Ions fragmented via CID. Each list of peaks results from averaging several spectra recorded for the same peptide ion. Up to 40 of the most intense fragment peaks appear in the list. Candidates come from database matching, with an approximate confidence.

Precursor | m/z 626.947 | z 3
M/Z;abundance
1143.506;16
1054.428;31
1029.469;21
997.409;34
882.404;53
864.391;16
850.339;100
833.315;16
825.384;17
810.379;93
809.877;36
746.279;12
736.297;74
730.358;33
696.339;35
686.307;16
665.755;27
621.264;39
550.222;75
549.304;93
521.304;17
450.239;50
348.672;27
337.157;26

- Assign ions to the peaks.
    337.16 b3
  348.67 b6++
  450.24 b4
  521.30 a5
  549.30 b5
  550.22 y4
  621.26 p-NH3+++
  665.76 y10++
  696.34 b6
  736.30 y5
  825.38 b7
  833.32 y6-NH3
  850.34 y6
  864.39 b8-H2O
  882.40 b8
  997.41 y7
  1029.47 b9
  1054.43 y8
  1143.51 b10

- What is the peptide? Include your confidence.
  AHQLVM(+15.99)EGFNWC(+57.02)QDK (high, 99%)

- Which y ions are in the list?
  y4, y5, y6, y7, y8 and y10.